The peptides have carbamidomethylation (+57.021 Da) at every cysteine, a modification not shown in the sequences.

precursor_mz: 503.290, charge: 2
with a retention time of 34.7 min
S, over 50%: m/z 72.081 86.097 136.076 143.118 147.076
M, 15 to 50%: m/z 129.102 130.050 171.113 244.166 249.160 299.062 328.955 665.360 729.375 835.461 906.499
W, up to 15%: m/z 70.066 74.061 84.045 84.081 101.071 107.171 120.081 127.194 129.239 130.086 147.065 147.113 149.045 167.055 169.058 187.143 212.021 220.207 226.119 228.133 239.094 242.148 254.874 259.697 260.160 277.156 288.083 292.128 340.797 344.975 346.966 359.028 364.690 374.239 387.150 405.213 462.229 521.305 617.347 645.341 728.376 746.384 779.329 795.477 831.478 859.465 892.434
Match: VAGLYQINK (probable)
Modified residues: none; Chemical formula: C46H76N12O13; Theoretical neutral mass: 1004.5655 Da; Intensity explained: 59%; Cleavages seen: 6 of 8; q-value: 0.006; From protein: DNA/RNA-binding protein Alba-like domain-containing protein (GSPATT00022533001, A0E244); Residues: 79-87; Organism: Paramecium tetraurelia; Neutral mass: 1004.565 Da; Order not fixed by the main ion series: Y5-Q6, I7-N8
Labelled peaks: 147.113 = y1; 374.239 = y3; 665.360 = y5; 835.461 = y7; 906.499 = y8; 171.113 = b2; 228.133 = b3; 859.465 = b8; 129.102 = y1-H2O; 130.086 = y1-NH3; 143.118 = a2; 242.148 = int QI; 249.160 = int LY-CO; 277.156 = int LY; 292.128 = int YQ; 405.213 = int LYQ; 72.081 = Imm-V; 84.045 = Imm-Q-NH3; 84.081 = Imm-K-NH3; 86.097 = Imm-L/I; 101.071 = Imm-Q; 136.076 = Imm-Y

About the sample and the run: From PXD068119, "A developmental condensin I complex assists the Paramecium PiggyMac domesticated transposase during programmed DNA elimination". Organism of origin: Paramecium tetraurelia. Protease used: trypsin. The instrument in this experiment was timsTOF Pro 2.